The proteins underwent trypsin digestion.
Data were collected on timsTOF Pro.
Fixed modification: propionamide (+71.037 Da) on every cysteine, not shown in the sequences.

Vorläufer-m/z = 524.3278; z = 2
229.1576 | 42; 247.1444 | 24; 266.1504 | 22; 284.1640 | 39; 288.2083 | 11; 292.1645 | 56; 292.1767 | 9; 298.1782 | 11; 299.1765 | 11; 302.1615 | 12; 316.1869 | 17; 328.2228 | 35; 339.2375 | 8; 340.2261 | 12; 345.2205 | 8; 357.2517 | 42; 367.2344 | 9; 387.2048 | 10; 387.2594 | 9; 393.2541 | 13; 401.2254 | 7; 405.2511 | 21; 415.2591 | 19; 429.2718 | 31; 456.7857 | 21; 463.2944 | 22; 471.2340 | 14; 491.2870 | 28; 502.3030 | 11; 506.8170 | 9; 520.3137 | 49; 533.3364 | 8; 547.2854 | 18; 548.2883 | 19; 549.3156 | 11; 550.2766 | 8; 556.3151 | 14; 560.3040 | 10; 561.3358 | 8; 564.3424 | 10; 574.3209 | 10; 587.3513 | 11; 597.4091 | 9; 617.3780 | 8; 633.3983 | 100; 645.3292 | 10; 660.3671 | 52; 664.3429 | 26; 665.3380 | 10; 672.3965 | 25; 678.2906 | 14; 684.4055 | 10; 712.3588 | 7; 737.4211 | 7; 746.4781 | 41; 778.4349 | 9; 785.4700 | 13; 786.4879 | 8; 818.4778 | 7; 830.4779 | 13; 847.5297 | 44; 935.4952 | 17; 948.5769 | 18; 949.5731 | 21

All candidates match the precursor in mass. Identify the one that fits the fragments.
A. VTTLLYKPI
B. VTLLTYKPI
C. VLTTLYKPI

A, peptide VTTLLYKPI. Compare the matched b and y ions: 8 for A, 5 for B and 6 for C.

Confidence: 0.99
Fragment ions: y2 = 229.1576, b3-H2O = 284.1640, internal-TTL-H2O = 298.1782, internal-TTL = 316.1869, internal-TLL = 328.2228, y3-H2O = 339.2375, y3-NH3 = 340.2261, y3 = 357.2517, a4 = 387.2594, internal-LYK = 405.2511, b4 = 415.2591, internal-TTLL = 429.2718, internal-TLLY = 491.2870, y4-H2O = 502.3030, y4 = 520.3137, y5 = 633.3983, y6 = 746.4781, y7 = 847.5297, y8 = 948.5769, y8 13C = 949.5731